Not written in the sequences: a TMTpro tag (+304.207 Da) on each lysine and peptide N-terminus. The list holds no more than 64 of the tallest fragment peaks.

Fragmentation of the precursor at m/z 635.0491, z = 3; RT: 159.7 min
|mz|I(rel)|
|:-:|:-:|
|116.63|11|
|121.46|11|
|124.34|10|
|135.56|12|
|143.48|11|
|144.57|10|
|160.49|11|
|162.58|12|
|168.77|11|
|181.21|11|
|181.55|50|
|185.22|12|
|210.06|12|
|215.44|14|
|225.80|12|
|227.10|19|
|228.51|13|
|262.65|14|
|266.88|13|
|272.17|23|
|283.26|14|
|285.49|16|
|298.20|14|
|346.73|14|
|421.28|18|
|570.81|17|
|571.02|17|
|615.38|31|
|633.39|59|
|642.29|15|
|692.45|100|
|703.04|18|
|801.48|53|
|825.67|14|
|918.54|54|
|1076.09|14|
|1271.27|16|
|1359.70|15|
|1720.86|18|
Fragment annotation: 227.10 is int. PE; 272.17 is y2; 298.20 is y5^2; 346.73 is y6^2; 421.28 is int. PPLI; 615.38 is b4-H2O; 633.39 is b4; 692.45 is y6; 801.48 is b6; 918.54 is y8
Likeliest peptide: LAGSPALAPEPPLIPR (highly likely, 90%)
PTMs: only the fixed ones
Monoisotopic mass: 1902.1263 Da
Error: -0.4 ppm
Backbone bonds with an ion: 6 of 15
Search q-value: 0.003
Source protein: WD repeat-containing protein 81 (Wdr81, Q5ND34)
Protein positions: 590-605
Organism: Mus musculus
Order not fixed by the main ion series: L1-S4, P5-A6, L7-A8, P9-E10, P12-I14, P15-R16

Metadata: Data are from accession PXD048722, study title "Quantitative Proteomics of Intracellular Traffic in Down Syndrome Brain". Source species: Mus musculus. Sample conditions: strain: Ts65Dn x B6C3F1 offspring; material: cerebral cortex synaptic fraction; extract: Triton-insoluble synaptic fraction. Digest: trypsin. The instrument was Orbitrap Fusion.